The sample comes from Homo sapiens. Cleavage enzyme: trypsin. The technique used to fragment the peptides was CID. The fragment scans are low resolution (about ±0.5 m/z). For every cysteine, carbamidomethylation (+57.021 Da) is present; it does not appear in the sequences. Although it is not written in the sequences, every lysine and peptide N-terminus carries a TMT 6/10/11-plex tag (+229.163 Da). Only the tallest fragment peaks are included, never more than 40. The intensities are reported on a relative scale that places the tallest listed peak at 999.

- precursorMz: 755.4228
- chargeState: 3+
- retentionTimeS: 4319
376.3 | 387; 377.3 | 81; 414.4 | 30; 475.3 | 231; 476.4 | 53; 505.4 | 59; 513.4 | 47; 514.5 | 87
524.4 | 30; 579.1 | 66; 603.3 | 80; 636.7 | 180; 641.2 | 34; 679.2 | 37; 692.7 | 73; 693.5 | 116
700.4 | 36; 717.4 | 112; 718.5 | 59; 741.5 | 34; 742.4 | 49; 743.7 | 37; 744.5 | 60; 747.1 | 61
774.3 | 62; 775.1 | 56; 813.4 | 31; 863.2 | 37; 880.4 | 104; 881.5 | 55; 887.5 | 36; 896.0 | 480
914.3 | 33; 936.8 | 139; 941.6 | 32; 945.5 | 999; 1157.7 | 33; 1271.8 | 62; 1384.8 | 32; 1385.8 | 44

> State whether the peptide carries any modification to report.
No reportable modification.

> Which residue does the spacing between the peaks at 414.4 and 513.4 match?
The gap comes to 99.0. The residue that fits is valine (V), residue mass 99.1.

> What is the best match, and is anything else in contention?
AIVQGDTLEDIYNQVK
ID confidence: 0.99

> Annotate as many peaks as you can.
  376.3 y(1)
  475.3 y(2)
  603.3 y(3)
  717.4 y(4)
  880.4 y(5)
  414.4 b(2)
  513.4 b(3)
  813.4 b(6)
  514.5 b(8)^2+
  579.1 b(9)^2+
  1271.8 b(10)
  636.7 b(10)^2+
  1384.8 b(11)
  700.4 y(4)-NH3
  505.4 b(8)-H2O^2+
  377.3 y(1) isotope
  476.4 y(2) isotope
  718.5 y(4) isotope
  881.5 y(5) isotope

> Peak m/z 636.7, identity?
At m/z 636.7 the ion is b(10)^2+, which denotes the first 10 residues (AIVQGDTLED), charge 2+.

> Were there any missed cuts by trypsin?
None.

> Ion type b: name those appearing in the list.
b2, b3, b6, b8, b9, b10 and b11.